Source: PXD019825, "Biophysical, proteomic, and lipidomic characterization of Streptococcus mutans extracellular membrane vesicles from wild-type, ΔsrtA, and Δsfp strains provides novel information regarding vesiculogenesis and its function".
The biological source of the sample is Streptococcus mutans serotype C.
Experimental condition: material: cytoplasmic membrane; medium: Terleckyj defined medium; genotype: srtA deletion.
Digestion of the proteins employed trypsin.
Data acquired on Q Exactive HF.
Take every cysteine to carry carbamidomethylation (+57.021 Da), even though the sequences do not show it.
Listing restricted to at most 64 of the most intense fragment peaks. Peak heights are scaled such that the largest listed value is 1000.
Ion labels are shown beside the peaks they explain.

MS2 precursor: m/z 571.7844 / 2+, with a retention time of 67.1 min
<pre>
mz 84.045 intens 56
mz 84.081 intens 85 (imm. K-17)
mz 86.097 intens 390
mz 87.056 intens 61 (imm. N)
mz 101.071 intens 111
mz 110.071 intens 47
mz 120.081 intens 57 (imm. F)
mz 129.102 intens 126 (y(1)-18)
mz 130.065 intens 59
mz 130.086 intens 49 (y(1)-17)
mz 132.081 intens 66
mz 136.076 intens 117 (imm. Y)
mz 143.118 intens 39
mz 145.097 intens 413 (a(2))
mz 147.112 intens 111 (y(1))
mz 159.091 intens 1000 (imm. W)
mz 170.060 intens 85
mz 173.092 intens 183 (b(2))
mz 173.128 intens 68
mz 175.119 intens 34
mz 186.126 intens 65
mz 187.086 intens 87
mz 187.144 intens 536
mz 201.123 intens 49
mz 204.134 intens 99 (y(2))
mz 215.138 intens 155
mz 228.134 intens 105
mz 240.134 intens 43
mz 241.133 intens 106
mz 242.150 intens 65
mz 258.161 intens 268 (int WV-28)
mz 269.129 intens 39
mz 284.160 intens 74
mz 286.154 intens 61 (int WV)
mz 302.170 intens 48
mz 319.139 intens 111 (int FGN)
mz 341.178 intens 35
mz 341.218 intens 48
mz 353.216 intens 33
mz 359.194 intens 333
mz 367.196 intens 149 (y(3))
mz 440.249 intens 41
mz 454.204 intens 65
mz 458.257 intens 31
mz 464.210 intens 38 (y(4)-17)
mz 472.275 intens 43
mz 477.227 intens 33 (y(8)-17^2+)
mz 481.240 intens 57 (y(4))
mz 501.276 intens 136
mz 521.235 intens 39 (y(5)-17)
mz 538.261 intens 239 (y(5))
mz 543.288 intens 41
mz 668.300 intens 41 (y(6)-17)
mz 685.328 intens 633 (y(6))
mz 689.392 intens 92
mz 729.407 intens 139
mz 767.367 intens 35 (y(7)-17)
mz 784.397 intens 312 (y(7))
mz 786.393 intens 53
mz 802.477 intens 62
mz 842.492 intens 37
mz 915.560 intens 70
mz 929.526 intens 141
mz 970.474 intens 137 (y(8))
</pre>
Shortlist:
#1 TAWVFGNYGK (near certain)
Modified residues: none | Theoretical neutral mass: 1141.5556 Da | Precursor mass error: -1.2 ppm | Bond coverage: 8 of 9 | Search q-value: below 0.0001 | Precursor neutral mass: 1141.554 Da | Order taken from the database: T1-A2